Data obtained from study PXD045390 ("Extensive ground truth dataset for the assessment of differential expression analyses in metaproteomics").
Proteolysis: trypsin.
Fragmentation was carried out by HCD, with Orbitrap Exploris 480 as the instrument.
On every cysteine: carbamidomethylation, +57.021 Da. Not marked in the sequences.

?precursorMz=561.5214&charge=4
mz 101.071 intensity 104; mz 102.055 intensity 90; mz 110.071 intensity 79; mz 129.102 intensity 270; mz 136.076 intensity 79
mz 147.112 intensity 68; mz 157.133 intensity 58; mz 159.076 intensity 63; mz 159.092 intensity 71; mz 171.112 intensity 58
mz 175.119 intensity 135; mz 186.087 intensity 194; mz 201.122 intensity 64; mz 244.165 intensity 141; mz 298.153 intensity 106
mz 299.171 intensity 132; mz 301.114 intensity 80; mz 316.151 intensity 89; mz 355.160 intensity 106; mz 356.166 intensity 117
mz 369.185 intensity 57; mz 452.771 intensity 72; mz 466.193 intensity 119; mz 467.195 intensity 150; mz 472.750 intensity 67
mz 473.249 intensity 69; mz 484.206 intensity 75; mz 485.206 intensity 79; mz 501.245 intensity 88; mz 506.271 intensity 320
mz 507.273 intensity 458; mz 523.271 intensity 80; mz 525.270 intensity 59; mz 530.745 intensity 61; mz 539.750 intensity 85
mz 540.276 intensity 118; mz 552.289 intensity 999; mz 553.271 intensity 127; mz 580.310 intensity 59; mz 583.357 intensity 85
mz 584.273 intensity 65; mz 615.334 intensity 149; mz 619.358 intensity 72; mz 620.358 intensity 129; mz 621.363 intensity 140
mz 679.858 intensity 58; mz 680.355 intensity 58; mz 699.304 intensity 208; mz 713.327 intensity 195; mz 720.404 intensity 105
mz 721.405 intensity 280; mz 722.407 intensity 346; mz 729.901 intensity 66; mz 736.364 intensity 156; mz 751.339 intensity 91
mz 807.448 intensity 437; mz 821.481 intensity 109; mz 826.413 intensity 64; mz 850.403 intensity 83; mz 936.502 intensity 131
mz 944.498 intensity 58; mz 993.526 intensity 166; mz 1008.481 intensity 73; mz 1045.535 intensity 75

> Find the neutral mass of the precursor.
First m/z − 1.00728, then × 4: 2242.056 Da.

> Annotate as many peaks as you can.
y1+ +R	175.12
y6+	807.45
y7+ +H	944.50
y7++	472.75
y8+ +T	1045.54
y8++	523.27
y10++ +AI	615.33
y11++ +E	679.86
b3+ +RPD	369.19
b5+ +SQ	584.27
b6+ +D	699.30
Q immonium	101.07
E immonium	102.06
H immonium	110.07
Y immonium	136.08
y7++ iso1	473.25
y11++ iso1	680.36

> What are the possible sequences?
RPDSQDADEAITHYQVIER
Confidence in the match: 0.99
Competing matches: none
Probable second peptide in the scan: QGDVTLPAYR [z=2] - b2+ 186.09, b3+ 301.11, y4+ 506.27, y5+ 619.36, y6+ 720.40